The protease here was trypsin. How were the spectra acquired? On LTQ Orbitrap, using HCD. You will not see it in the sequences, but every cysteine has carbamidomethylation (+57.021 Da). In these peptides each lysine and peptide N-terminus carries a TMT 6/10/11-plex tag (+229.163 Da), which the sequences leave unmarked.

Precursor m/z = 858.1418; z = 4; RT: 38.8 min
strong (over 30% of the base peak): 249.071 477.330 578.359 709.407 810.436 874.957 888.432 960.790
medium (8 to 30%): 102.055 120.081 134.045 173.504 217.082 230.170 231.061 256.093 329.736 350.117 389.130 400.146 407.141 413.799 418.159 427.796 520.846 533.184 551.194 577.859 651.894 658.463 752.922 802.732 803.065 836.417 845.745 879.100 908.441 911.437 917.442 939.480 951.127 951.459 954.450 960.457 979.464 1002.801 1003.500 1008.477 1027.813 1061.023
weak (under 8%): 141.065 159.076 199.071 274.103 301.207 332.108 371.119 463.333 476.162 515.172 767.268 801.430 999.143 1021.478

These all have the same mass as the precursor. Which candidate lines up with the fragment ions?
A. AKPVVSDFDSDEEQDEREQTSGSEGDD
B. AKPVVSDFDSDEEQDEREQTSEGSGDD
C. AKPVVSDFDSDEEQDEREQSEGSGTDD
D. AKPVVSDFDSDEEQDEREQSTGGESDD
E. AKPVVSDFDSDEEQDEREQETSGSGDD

Final answer: C, AKPVVSDFDSDEEQDEREQSEGSGTDD. b and y ions that find a matching peak: 23 for A, 22 for B, 28 for C, 23 for D and 21 for E.

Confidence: 0.99
Peaks accounted for: 102.06 Imm-E | 120.08 Imm-F | 134.05 y1 | 141.07 internal-GT-18 | 159.08 internal-GT | 199.07 internal-SE-18 | 217.08 internal-SE | 230.17 cleaved tag | 231.06 y2-18 | 249.07 y2 | 256.09 internal-SEG-18 | 274.10 internal-SEG | 301.21 b1 | 329.74 b2(2+) | 332.11 y3-18 | 350.12 y3 | 389.13 y4-18 | 407.14 y4 | 427.80 b4(2+) | 476.16 y5-18 | 477.33 b5(2+) | 520.85 b6(2+) | 533.18 y6-18 | 551.19 y6 | 578.36 b7(2+) | 651.89 b8(2+) | 658.46 b2 | 709.41 b9(2+) | 752.92 b10(2+) | 767.27 y8 | 801.43 b11-18(2+) | 802.73 b17(3+) | 803.07 b17(3+) M+1 | 810.44 b11(2+) | 845.75 b18(3+) | 874.96 b12(2+) | 888.43 b19(3+) | 917.44 b20(3+) | 939.48 b13(2+) | 960.46 b21(3+) | 960.79 b21(3+) M+1 | 979.46 b22(3+) | 1003.50 b14(2+) | 1008.48 b23(3+) | 1061.02 b15(2+)